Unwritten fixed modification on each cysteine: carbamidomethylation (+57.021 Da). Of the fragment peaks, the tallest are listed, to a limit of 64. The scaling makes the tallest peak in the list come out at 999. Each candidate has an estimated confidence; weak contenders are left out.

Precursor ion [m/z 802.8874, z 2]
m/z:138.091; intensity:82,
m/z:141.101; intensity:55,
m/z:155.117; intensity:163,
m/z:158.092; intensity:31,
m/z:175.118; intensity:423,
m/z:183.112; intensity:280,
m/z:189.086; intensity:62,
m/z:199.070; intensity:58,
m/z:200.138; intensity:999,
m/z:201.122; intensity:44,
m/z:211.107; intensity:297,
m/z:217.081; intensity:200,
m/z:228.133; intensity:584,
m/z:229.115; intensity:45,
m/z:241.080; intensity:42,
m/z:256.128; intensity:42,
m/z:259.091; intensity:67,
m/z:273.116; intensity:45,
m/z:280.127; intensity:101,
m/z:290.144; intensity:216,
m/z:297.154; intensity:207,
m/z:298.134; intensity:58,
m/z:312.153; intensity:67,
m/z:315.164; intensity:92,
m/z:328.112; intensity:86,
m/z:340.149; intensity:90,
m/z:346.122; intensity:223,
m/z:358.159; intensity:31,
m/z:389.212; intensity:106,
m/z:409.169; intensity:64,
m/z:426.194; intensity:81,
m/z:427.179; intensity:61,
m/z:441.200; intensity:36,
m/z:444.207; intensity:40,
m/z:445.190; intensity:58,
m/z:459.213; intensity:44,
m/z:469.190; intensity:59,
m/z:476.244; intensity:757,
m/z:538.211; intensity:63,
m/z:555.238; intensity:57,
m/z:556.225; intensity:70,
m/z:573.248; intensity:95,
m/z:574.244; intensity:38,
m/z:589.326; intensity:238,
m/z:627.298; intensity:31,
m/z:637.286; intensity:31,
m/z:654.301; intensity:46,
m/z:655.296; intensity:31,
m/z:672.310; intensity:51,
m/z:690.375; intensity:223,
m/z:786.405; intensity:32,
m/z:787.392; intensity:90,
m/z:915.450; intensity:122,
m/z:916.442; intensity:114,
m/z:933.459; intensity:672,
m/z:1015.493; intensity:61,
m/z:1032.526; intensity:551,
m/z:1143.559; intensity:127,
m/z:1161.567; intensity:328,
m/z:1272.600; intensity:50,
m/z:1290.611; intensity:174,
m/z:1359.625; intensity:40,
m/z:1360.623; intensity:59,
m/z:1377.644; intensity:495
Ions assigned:
  158.092 y1-NH3+
  175.118 y1+
  183.112 internal LS-H2O
  189.086 internal SE-CO
  199.070 internal SE-H2O
  200.138 a2+
  201.122 internal LS
  211.107 b2-NH3+
  217.081 internal SE
  228.133 b2+
  229.115 internal EV
  241.080 internal EE-H2O
  259.091 internal EE
  273.116 y2-NH3+
  290.144 y2+
  297.154 b3-H2O+
  315.164 b3+
  328.112 internal SEE-H2O
  340.149 internal EEV-H2O
  346.122 internal SEE
  358.159 internal EEV
  389.212 y3+
  426.194 b4-H2O+
  427.179 b4-NH3+
  444.207 b4+
  445.190 internal SEEV
  459.213 y4-NH3+
  476.244 y4+
  555.238 b5-H2O+
  556.225 b5-NH3+
  573.248 b5+
  589.326 y5+
  654.301 b6-H2O+
  655.296 b6-NH3+
  672.310 b6+
  690.375 y6+
  786.405 y7-H2O+
  787.392 y7-NH3+
  915.450 y8-H2O+
  933.459 y8+
  1015.493 y9-NH3+
  1032.526 y9+
  1143.559 y10-H2O+
  1161.567 y10+
  1272.600 y11-H2O+
  1290.611 y11+
  1359.625 y12-H2O+
  1360.623 y12-NH3+
  1377.644 y12+
Candidate: NLSEEVENTISVDR, probability 0.99
Mods: none | Monoisotopic mass: 1603.7689 Da | Mass error: -5.4 ppm | Intensity explained: 90% | From protein: Calpain-3 (CAPN3, P20807) | Protein positions: 579-592 | Species: Homo sapiens | Residues the ladder does not order: N1-L2, E7-N8

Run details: The analysed material came from Homo sapiens. Cleaved with trypsin. Dissociation method: HCD.